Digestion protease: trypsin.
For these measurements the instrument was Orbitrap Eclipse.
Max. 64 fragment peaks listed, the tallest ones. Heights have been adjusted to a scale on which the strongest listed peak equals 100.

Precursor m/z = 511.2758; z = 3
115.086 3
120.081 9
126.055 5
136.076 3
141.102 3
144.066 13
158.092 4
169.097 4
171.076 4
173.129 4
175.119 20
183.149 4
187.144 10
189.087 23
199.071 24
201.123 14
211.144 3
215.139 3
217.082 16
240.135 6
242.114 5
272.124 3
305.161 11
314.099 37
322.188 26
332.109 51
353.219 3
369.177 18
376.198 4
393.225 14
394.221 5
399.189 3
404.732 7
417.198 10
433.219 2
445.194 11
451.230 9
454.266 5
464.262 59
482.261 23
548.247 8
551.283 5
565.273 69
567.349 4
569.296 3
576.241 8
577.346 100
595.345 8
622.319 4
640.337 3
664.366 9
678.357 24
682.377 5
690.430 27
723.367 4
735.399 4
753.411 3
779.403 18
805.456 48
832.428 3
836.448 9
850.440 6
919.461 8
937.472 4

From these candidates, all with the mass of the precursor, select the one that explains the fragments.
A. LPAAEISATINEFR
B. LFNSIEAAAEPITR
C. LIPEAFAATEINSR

A, that is, LPAAEISATINEFR.

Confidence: 0.99
Peak assignments: 175.119 is y1 +R, 322.188 is y2 +F, 451.230 is y3 +E, 565.273 is y4 +N, 678.357 is y5 +I, 779.403 is y6 +T, 850.440 is y7 +A, 937.472 is y8 +S, 211.144 is b2 +LP, 353.219 is b4 +AA, 482.261 is b5 +E, 595.345 is b6 +I, 682.377 is b7 +S, 753.411 is b8 +A, 158.092 is y1-NH3, 305.161 is y2-NH3, 433.219 is y3-H2O, 548.247 is y4-NH3, 832.428 is y7-H2O, 919.461 is y8-H2O, 664.366 is b7-H2O, 735.399 is b8-H2O, 836.448 is b9-H2O, 183.149 is a2, 454.266 is a5, 567.349 is a6, 141.102 is internal-PA-CO, 169.097 is internal-PA, 173.129 is internal-IS-CO, 187.144 is internal-TI-CO, 201.123 is internal-IS, 215.139 is internal-TI, 240.135 is internal-PAA, 272.124 is internal-AAE, 369.177 is internal-PAAE, 569.296 is internal-PAAEIS, 120.081 is imm(F)
Looks chimeric with: DTDILAAFR, 2+, precursor 511.27. Ions: 217.082 is b2, 332.109 is b3, 393.225 is y3, 445.194 is b4, 464.262 is y4, 577.346 is y5, 690.430 is y6, 805.456 is y7